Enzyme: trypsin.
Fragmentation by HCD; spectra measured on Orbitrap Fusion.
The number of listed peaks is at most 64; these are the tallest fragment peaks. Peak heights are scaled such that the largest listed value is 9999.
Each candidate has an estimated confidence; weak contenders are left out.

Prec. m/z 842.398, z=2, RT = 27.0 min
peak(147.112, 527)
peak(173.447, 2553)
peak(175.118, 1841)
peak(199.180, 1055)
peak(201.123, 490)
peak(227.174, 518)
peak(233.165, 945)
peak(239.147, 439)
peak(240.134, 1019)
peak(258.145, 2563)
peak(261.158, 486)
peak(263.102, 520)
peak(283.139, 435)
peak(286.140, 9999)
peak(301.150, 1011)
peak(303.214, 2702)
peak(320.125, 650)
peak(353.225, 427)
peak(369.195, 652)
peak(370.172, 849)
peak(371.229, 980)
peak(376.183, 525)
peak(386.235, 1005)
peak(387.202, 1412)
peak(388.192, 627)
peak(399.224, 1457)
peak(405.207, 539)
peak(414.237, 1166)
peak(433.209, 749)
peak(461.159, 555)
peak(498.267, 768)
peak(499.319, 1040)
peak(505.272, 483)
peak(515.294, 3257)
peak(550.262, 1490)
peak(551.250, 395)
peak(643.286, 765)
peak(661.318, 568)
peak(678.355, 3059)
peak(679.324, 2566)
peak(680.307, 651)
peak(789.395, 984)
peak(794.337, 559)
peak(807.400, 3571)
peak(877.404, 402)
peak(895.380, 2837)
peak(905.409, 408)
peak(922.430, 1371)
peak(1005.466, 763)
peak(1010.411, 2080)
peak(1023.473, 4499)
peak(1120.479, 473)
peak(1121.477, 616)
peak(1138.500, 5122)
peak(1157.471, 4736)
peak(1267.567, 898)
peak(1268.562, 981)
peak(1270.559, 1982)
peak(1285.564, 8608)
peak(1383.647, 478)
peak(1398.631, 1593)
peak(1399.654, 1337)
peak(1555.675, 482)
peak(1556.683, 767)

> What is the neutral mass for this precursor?
1682.781 Da, i.e. (m/z − 1.00728) × 2.

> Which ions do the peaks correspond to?
147.11 y1 +K, 303.21 y2 +R, 515.29 y4 +PN[Deamidated], 678.36 y5 +Y, 807.40 y6 +E, 922.43 y7 +D, 1023.47 y8 +T, 1138.50 y9 +D, 1285.56 y10 +F, 643.29 y10++, 286.14 b3 +GDI, 399.22 b4 +I, 661.32 b6 +FD, 877.40 b8 +TD, 498.27 y4-NH3, 789.40 y6-H2O, 905.41 y7-NH3, 1005.47 y8-H2O, 1120.48 y9-H2O, 1121.48 y9-NH3, 1267.57 y10-H2O, 258.15 a3, 371.23 a4, 199.18 internal II-CO, 227.17 internal II, 233.17 internal IF-CO, 261.16 internal IF, 263.10 internal FD, 1268.56 y10-H2O M+1

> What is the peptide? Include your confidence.
1. GDIIFDTDEYPN[Deamidated]RK (prob. 0.98)

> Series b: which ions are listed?
b3, b4, b6 and b8.

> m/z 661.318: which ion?
The peak at m/z 661.318 is assigned to b6, which represents the first 6 residues (GDIIFD), charge 1+.

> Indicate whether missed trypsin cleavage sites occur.
1 skipped, after R13.

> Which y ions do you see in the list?
y1, y2, y4, y5, y6, y7, y8, y9 and y10.